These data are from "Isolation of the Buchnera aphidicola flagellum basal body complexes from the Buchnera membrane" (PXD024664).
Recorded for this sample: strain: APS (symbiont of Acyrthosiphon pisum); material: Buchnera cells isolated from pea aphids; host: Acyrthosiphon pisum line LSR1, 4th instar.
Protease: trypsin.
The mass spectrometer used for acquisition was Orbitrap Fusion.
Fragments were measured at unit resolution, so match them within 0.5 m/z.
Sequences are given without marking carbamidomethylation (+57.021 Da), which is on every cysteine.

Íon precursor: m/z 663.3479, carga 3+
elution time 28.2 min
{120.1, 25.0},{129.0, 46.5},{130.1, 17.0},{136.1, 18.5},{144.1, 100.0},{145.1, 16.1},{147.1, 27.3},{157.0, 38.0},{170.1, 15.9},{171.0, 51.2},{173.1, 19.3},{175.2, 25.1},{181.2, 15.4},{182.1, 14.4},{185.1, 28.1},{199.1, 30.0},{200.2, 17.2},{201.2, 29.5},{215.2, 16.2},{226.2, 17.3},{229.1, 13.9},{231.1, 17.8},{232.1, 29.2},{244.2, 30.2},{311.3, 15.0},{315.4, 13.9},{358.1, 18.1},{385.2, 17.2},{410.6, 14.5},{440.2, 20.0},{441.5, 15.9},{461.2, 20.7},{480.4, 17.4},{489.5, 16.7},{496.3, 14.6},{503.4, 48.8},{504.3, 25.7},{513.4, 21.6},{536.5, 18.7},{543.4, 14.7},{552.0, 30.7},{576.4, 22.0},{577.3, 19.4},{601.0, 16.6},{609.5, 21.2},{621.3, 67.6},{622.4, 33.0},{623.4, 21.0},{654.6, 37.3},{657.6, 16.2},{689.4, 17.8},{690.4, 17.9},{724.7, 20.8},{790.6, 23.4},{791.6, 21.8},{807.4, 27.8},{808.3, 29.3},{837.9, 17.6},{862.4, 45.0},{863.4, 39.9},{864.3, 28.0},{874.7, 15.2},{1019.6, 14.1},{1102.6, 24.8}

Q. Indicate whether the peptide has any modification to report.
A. Modifications to report: none.

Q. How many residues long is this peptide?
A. It has 18 residues.

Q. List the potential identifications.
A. ALENITEDPTNTISSVKR
Match probability: 99%
Next best: none close

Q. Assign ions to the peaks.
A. a2+ or y1-H2O+ (157.0), y1+ (175.2), b2+ (185.1), y3-NH3+ (385.2), y4+ (489.5), y9++ (503.4), y10++ (552.0), y5+ (576.4), y11++ (609.5), prec-H2O+++ (657.6), y6+ (689.4), y13++ (724.7), y7+ (790.6), y15++ (837.9), y10+ (1102.6)

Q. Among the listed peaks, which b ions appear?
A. b2.

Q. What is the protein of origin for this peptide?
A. Chaperone protein HscA (hscA, P57660), residues 62 to 79.

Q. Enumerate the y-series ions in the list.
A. y1, y4, y5, y6, y7, y9, y10, y11, y13 and y15.